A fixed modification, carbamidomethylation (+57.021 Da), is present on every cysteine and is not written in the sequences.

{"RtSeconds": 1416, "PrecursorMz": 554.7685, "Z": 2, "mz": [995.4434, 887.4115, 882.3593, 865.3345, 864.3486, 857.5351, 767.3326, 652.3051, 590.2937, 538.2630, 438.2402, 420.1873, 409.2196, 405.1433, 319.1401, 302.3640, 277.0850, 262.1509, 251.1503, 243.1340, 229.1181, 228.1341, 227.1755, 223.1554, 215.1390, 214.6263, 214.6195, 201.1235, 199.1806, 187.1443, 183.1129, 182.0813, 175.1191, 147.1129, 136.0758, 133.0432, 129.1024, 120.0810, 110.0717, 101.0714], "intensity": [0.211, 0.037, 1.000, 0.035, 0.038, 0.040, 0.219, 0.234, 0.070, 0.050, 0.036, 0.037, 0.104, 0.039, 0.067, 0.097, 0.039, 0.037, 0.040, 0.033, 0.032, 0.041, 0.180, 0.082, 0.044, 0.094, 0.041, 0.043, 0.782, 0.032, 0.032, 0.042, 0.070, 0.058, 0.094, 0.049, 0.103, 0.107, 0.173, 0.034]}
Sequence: LLDDNEFSR
ID confidence: secure
Formula: C47H73N13O18 | Precursor error: +2.5 ppm | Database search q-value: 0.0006 | Observed mass: 1107.522 Da | Order not shown by the fragments: none
Assigned peaks: F immonium = 120.0810 | y1 = 175.1191 | a2 = 199.1806 | internal-LD-CO = 201.1235 | b2 = 227.1755 | internal-LD = 229.1181 | y2 = 262.1509 | y3 = 409.2196 | y4 = 538.2630 | y5 = 652.3051 | y6 = 767.3326 | y7-H2O = 864.3486 | y7-NH3 = 865.3345 | y7 = 882.3593 | y8 = 995.4434

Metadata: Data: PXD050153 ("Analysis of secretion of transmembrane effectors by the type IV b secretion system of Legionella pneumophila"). The origin of the sample is Legionella pneumophila. The peptides result from digestion with trypsin. The fragmentation method was HCD, and the measurements were made on Q Exactive.